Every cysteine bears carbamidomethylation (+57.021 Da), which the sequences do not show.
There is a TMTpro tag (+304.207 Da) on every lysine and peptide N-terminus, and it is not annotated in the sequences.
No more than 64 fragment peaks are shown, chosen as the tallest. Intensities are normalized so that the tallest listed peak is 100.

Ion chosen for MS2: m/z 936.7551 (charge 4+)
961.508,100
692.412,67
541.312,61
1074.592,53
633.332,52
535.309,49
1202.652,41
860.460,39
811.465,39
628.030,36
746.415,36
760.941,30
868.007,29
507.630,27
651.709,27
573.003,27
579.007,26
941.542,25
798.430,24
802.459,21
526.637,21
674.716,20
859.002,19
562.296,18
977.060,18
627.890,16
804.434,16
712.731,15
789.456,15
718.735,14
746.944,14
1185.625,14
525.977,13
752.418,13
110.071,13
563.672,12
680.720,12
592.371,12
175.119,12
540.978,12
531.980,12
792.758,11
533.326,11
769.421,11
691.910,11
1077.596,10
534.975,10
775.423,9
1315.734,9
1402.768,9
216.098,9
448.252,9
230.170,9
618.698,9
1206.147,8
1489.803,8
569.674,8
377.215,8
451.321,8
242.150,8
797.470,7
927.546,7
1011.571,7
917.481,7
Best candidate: LDKFAAEHTIFASNTSSLQITNIANATTR (confidence 90%)
Elemental formula: C152[13C]14H269N41[15N]4O52
Mass error: -6.0 ppm
Intensity explained: 73%
Backbone bonds with an ion: 24 of 28
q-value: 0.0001
Source protein: Hydroxyacyl-coenzyme A dehydrogenase, mitochondrial (Hadh, Q61425)
Organism: Mus musculus
Observed mass: 3742.991 Da
Order not fixed by the main ion series: L1-D2, K3-A5
Peaks accounted for:
110.071,immonium H
175.119,y1
216.098,internal-NT
242.150,internal-LQ
377.215,y3
448.252,y4
507.630,b8+++
533.326,b2
541.312,b9+++
562.296,y5
579.007,b10+++
592.371,b5++
627.890,b6++
628.030,b11+++
633.332,y6
651.709,b12+++
680.720,b13+++
692.412,b7++
718.735,b14+++
746.415,y7
752.418,b15+++
760.941,b8++
802.459,b9-H2O++
811.465,b9++
859.002,b10-H2O++
860.460,y8
868.007,b10++
941.542,b11++
961.508,y9
977.060,b12++
1011.571,b13-H2O++
1074.592,y10
1077.596,b14++
1185.625,y11-NH3
1202.652,y11
1206.147,b17-H2O++
1315.734,y12
1402.768,y13
1489.803,y14

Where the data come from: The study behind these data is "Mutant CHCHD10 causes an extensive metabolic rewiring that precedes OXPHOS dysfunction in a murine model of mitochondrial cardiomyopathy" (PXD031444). The biological source of the sample is Mus musculus. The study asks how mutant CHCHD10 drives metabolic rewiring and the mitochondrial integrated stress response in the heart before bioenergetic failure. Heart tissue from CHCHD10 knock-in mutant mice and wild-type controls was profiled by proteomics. Protease used: trypsin. The mass spectrometer used was Orbitrap Fusion Lumos, with HCD as the fragmentation method.